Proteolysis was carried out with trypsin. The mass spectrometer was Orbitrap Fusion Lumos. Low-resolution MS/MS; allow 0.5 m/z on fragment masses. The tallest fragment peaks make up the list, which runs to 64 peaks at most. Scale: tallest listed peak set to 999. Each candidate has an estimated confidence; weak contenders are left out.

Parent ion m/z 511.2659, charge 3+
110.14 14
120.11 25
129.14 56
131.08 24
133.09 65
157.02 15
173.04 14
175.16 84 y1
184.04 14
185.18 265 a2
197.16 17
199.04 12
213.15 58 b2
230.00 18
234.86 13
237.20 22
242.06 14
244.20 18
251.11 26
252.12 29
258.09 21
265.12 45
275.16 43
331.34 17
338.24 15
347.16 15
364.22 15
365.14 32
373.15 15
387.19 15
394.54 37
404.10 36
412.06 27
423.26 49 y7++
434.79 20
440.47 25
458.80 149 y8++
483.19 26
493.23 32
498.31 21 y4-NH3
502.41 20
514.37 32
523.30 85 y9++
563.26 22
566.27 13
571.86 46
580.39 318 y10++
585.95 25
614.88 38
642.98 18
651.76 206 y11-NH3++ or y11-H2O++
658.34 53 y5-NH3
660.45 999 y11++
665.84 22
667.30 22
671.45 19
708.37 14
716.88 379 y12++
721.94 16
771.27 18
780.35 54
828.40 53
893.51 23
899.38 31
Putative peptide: VLC[Carbamidomethyl]NEAGLC[Carbamidomethyl]ALRR
Conf.: secure
Theoretical neutral mass: 1530.7759 Da
Mass error: -0.0 ppm
Neutral mass: 1530.776 Da
Stretches of unproven order: G7-R12